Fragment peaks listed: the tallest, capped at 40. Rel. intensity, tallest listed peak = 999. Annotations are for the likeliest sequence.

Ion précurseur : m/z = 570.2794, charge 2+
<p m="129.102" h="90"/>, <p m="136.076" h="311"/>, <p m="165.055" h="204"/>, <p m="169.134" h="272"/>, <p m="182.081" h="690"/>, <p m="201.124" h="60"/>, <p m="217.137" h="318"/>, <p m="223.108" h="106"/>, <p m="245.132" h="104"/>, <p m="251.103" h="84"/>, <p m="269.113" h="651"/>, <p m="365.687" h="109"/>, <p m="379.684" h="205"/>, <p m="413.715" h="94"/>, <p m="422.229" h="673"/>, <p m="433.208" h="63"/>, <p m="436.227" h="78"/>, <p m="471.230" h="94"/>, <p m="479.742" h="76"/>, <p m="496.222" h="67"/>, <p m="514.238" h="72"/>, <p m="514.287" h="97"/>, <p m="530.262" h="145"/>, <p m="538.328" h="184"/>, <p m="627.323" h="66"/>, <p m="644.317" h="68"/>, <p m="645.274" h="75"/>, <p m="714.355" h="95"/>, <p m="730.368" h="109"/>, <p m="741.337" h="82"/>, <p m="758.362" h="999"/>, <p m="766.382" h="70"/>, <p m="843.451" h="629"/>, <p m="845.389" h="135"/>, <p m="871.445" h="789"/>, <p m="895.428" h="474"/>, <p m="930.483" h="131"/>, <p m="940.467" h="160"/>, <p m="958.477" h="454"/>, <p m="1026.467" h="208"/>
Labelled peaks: 758.362: b6, 871.445: b7, 182.081: y1, 269.113: y2, 843.451: a7, 895.428: y7, 958.477: b8, 217.137: a2, 136.076: Imm-Y, 1026.467: y8, 379.684: b6++, 940.467: b8-H2O, 930.483: a8, 730.368: a6, 245.132: b2, 471.230: b8-NH3++, 251.103: y2-H2O, 741.337: b6-NH3, 436.227: b7++, 479.742: b8++, 514.238: int. ERNN, 766.382: y6, 644.317: b5, 201.124: int. LS
Assignment: LMERNNLSY
Match probability: 0.99
Lower-ranked matches: -
PTMs: none | Elemental formula: C48H78N14O16S | Calculated monoisotopic mass: 1138.5441 Da | Share of listed intensity explained: 74% | Bonds covered: 7 of 8 | Protein match: Hydroxymethylglutaryl-CoA synthase, cytoplasmic (HMGCS1, Q01581) | Location: 76-84

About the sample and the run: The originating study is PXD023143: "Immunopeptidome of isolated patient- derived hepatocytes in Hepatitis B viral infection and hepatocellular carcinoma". The sample was taken from Homo sapiens. Sample conditions: extract: HLA-I bound peptides (immunoprecipitation). Note that the peptides were measured with no protease digestion. The mass spectrometer used was Orbitrap Fusion Lumos, with HCD as the fragmentation method.